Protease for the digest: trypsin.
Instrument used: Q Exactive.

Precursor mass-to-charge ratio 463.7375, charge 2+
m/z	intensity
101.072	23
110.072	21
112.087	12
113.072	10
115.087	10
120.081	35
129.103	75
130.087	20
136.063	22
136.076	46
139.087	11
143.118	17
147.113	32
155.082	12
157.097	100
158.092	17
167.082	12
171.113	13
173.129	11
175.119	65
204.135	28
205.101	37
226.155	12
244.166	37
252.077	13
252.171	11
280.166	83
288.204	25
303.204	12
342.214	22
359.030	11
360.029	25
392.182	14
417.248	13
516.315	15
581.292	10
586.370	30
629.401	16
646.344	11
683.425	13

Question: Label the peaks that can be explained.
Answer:
  129.103 y1-18
  130.087 y1-17
  136.076 Y immonium
  147.113 y1
  204.135 y2
  205.101 a2
  303.204 y3
  581.292 y5

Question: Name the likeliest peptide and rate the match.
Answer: TMLDYVGK 0.99

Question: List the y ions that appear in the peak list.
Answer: y1, y2, y3 and y5.

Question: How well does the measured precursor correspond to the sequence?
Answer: Calculated m/z 463.7362 implies an error of +2.7 ppm.